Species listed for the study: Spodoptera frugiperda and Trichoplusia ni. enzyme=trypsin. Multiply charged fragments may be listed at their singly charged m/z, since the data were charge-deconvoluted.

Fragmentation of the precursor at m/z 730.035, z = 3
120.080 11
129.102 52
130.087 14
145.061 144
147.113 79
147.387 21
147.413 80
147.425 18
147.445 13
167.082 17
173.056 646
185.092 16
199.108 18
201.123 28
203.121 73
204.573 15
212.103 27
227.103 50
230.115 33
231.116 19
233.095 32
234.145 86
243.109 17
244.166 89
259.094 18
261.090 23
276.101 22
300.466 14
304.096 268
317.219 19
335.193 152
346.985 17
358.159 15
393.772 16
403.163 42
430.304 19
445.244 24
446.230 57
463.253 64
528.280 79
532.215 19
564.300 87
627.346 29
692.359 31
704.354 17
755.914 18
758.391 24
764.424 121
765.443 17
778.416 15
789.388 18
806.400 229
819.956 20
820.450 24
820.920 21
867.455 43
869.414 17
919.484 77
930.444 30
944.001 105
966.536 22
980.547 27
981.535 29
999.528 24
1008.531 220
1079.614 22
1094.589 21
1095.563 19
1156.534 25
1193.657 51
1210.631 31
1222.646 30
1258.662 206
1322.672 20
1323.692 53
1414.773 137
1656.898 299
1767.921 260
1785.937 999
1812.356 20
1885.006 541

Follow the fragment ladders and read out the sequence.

Precursor m/z 730.035 at 3+ works out to 2187.083 Da neutral mass.

y series | from C-terminus | start H2O + H+ (19.018):
y1 147.113: +128.095 = K
y2 234.145: +87.032 = S
y3 335.193: +101.048 = T
y4 463.253: +128.060 = Q
y5 564.300: +101.047 = T
y6 692.359: +128.059 = Q
y7 806.400: +114.041 = N
y8 919.484: +113.084 = L/I
y? 1258.662: +339.178 = a gap of unknown composition
y? 1414.773: +156.111 = R
y? 1656.898: +242.125 = tentatively E + L/I, or K + N, order unknown
y? 1785.937: +129.039 = E
y? 1885.006: +99.069 = V
Whole peptide (MH+) minus the last y ion: 303.08 = a gap of unknown composition

Starting from a proton (1.007), the b series reads from the N-terminus:
b? 173.056: +172.049 = tentatively D + G, order unknown
b? 304.096: +131.040 = M
b? 403.163: +99.067 = V
b? 930.444: +527.281 = a gap of unknown composition
b? 1156.534: +226.090 = tentatively E + P, order unknown

Given the precursor mass, the b ion at 1156.534 and the y ion at 919.484 break bonds that are 113.08 apart: L/I

Putting the steps together: [172.049 Da]MVE[242.125 Da]R[226.090 Da]LLNQTQTSK. This is not a full sequence. L stands for leucine or isoleucine, which have the same mass.

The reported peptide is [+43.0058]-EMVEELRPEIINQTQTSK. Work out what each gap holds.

[+43.0058]-E accounts for the 172.049 gap (calc. 172.048).
EL accounts for the 242.125 gap (calc. 242.127).
PE accounts for the 226.090 gap (calc. 226.095).
Total: 2187.084 Da calculated, 2187.083 Da from the precursor.

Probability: 90%
Peak annotations:
y1	147.113
y2	234.145
y3	335.193
y4	463.253
y5	564.300
y6	692.359
y7	806.400
y8	919.484
y11	1258.662
y12	1414.773
y13²⁺	764.424
y14	1656.898
y15	1785.937
y16	1885.006
y17²⁺	1008.531
b1	173.056
b2	304.096
b3	403.163
b7	930.444
b9	1156.534
y1-H2O	129.102
y1-NH3	130.087
y4-H2O	445.244
y4-NH3	446.230
y13-NH3²⁺	755.914
y15-H2O	1767.921
y17-H2O²⁺	999.528
a1	145.061
a2	276.101
int. PE-CO	199.108
int. MV-CO	203.121
int. QT-H2O	212.103
int. PE	227.103
int. QT	230.115
int. MV	231.116
int. NQ	243.109
int. EE	259.094
int. VEE	358.159
int. EELR	528.280